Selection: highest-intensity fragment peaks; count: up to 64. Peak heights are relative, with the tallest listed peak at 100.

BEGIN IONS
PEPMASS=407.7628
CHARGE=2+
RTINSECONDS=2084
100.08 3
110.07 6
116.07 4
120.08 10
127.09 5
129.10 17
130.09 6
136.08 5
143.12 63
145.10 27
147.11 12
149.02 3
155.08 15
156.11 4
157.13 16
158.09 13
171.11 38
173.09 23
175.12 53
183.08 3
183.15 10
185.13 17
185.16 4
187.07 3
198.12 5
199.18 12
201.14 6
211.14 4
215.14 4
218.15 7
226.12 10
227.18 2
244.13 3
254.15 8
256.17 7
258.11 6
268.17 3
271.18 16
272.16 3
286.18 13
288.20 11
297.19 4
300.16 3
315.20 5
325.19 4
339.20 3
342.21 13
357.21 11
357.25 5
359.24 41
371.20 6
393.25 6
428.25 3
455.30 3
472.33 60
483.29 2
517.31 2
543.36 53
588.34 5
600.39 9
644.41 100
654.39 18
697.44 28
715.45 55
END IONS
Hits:
  VATALALR: 99%
Modifications: none
Precursor mass error: +4.7 ppm
Share of listed intensity explained: 77%
Bond coverage: 7 of 7
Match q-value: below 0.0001
Precursor neutral mass: 813.511 Da
Residues whose order the peaks leave open: none
Explained peaks:
| m/z | ion |
|---|---|
| 175.12 | y1 |
| 288.20 | y2 |
| 359.24 | y3 |
| 472.33 | y4 |
| 543.36 | y5 |
| 644.41 | y6 |
| 715.45 | y7 |
| 171.11 | b2 |
| 272.16 | b3 |
| 158.09 | y1-NH3 |
| 271.18 | y2-NH3 |
| 342.21 | y3-NH3 |
| 455.30 | y4-NH3 |
| 697.44 | y7-H2O |
| 254.15 | b3-H2O |
| 325.19 | b4-H2O |
| 143.12 | a2 |
| 145.10 | int. AT-CO |
| 155.08 | int. AT-H2O |
| 157.13 | int. AL-CO |
| 173.09 | int. AT |
| 185.13 | int. AL |
| 226.12 | int. ATA-H2O |
| 244.13 | int. ATA |
| 256.17 | int. ALA |
| 268.17 | int. TAL-H2O |
| 286.18 | int. TAL |
| 357.21 | int. ATAL |

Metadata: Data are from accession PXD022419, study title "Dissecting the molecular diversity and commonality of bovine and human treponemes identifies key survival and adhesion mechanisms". Recorded for this sample: material: cell pellet. Digestion of the proteins employed trypsin. For these measurements the instrument was Q Exactive.